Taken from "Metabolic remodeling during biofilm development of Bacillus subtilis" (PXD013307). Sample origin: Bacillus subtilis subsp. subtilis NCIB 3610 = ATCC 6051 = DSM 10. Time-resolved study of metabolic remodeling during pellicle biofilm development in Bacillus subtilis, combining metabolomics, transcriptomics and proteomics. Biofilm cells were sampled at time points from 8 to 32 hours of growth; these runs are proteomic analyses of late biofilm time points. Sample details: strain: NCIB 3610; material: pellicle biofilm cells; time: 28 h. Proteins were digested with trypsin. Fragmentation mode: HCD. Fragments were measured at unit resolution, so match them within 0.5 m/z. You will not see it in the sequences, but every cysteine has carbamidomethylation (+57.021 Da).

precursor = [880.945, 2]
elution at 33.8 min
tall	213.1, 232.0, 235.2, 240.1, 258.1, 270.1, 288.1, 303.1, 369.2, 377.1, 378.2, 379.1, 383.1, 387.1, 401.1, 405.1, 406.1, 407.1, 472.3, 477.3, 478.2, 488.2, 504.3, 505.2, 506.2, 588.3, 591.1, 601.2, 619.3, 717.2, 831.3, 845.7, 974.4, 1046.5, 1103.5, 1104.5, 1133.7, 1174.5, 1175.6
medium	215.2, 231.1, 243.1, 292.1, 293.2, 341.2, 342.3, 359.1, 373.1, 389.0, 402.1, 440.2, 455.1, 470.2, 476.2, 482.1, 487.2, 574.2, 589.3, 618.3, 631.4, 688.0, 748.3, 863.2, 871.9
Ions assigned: 303.1 y2 | 588.3 y4 | 717.2 y5 | 974.4 y7 | 1103.5 y8 | 1174.5 y9 | 631.4 y10^2+ | 688.0 y11^2+ | 831.3 y14^2+ | 258.1 b3 | 387.1 b4 | 240.1 b3-H2O | 482.1 b5-H2O | 359.1 a4 | 871.9 prec-H2O^2+ | 589.3 y4 13C | 1104.5 y8 13C | 1175.6 y9 13C
Top hit: VGTELSAEEQEWVRK - near certain, 99%
Modifications: none
Calculated mass: 1759.8741 Da
Backbone bonds with an ion: 10 of 14
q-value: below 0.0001
Protein: Glutamate--tRNA ligase (gltX, P22250)
Protein positions: 351-365
Neutral mass: 1759.875 Da
Residues whose order the peaks leave open: G2-T3, E9-Q10, W12-V13, R14-K15